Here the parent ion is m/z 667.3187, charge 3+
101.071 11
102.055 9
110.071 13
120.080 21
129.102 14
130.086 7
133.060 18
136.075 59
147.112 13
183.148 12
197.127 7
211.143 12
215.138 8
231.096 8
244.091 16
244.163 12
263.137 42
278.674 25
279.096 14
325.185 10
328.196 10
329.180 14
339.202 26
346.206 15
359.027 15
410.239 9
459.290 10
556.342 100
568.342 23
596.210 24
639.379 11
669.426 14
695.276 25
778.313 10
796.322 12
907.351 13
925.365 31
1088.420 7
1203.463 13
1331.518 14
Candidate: C[+39.9949]DLSHVTEYDQLPIQAK
Probability: 0.70
Close rivals: something unlisted (0.30)
Neutral mass: 1998.934 Da
Peaks accounted for: 147.112 is y1, 346.206 is y3, 459.290 is y4, 556.342 is y5, 278.674 is y5(2+), 669.426 is y6, 596.210 is b5, 695.276 is b6, 796.322 is b7, 925.365 is b8, 1088.420 is b9, 1203.463 is b10, 1331.518 is b11, 129.102 is y1-H2O, 130.086 is y1-NH3, 328.196 is y3-H2O, 329.180 is y3-NH3, 778.313 is b7-H2O, 907.351 is b8-H2O, 183.148 is int. LP-CO, 211.143 is int. LP, 231.096 is int. TE, 244.091 is int. DQ, 279.096 is int. YD, 339.202 is int. QLP, 410.239 is int. PIQA, 101.071 is imm Q, 102.055 is imm E, 110.071 is imm H, 136.075 is imm Y

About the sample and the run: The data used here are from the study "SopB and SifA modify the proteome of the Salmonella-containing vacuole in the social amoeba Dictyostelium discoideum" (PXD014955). Organisms in this study: Dictyostelium discoideum and Salmonella enterica subsp. enterica serovar Typhimurium str. 14028S. Conditions of this sample: fraction: gel slice 6. The digestion used trypsin. Acquisition details: instrument Q Exactive, fragmentation HCD.